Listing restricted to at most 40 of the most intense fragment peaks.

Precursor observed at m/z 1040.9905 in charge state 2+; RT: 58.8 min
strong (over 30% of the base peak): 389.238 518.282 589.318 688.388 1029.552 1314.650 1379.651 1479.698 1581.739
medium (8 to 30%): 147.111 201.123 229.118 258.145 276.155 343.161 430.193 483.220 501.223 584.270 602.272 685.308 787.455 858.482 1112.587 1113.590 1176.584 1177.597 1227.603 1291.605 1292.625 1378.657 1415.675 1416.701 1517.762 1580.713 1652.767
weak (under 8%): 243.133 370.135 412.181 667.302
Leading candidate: DLGGSATTSDM(ox)GNAVVAELEK
Match probability: 99%
Alternative assignments: none
Modified residues: oxidation on M11 | Chemical formula: C84H141N23O36S | Error: +1.6 ppm | Matched intensity: 73% | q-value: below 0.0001 | Protein's organism: Sordaria macrospora | Neutral mass: 2079.966 Da | Stretches of unproven order: D1-L2, G12-N13
Assigned peaks: 147.111: y1, 201.123: a2, 229.118: b2, 243.133: int. EL, 258.145: a3, 276.155: y2, 343.161: b4, 389.238: y3, 412.181: b5-H2O, 430.193: b5, 483.220: b6-H2O, 501.223: b6, 518.282: y4, 584.270: b7-H2O, 589.318: y5, 602.272: b7, 685.308: b8-H2O, 688.388: y6, 787.455: y7, 858.482: y8, 1029.552: y10, 1112.587: y11-CH4SO, 1113.590: y11-CH4SO isotope, 1176.584: y11, 1291.605: y12, 1314.650: y13-CH4SO, 1378.657: y13, 1479.698: y14

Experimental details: Organism of origin: Sordaria macrospora. Conditions of this sample: strain: R19027 (wild type); genotype: wild type; genome: PRJNA391581; material: mycelium; time: 7 days; medium: BMM liquid medium; method: trypsin digestion, pH 8. Cleaved with trypsin.